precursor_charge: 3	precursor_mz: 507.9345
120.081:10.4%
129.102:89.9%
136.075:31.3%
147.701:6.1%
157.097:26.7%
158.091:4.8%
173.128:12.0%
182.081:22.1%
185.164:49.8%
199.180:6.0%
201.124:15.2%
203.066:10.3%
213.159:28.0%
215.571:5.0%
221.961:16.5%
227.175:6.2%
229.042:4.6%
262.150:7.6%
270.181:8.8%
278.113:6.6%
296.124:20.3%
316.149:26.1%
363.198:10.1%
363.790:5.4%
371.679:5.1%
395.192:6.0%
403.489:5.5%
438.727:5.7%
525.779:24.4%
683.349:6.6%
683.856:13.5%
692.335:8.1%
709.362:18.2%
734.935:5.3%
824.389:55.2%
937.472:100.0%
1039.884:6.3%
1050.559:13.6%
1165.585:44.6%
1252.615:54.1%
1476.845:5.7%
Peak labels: 129.10 = a2 | 157.10 = b2 | 158.09 = y1-NH3 | 173.13 = int IS-CO | 185.16 = int VI-CO | 199.18 = int IL-CO | 201.12 = int IS | 203.07 = int SD | 213.16 = int VI | 227.18 = int IL | 262.15 = y2 | 270.18 = b3 | 316.15 = int ISD | 363.20 = y3 | 525.78 = y8 2+ | 683.35 = y11 2+ | 692.34 = y5-NH3 | 709.36 = y5 | 824.39 = y6 | 937.47 = y7 | 1050.56 = y8 | 1165.59 = y9 | 1252.62 = y10
Peptide call: GVISDILDW(+31.99)KTSR (fairly confident)
Modifications: dioxidation on W9; Elemental formula: C66H108N18O23; Calculated monoisotopic mass: 1520.7835 Da; Bonds covered: 9 of 12; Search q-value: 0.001; Protein: Acetyl-CoA carboxylase 1 (ACACA, Q13085); Residues: 2200-2212; Order taken from the database: G1-V2, W9-K10, S12-R13

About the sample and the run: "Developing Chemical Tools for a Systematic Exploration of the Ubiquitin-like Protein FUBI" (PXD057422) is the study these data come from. Taxonomy: Homo sapiens. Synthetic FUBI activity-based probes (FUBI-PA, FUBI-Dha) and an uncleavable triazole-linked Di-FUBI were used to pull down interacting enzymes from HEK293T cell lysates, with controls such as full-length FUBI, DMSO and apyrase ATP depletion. Experimental condition: strain: HEK293T; material: cell lysate pulldown; extract: neutravidin affinity pulldown. Digest: trypsin. Analysis was carried out on Orbitrap Exploris 480. Processing: isotope clusters collapsed and converted to charge 1; other peaks left as measured.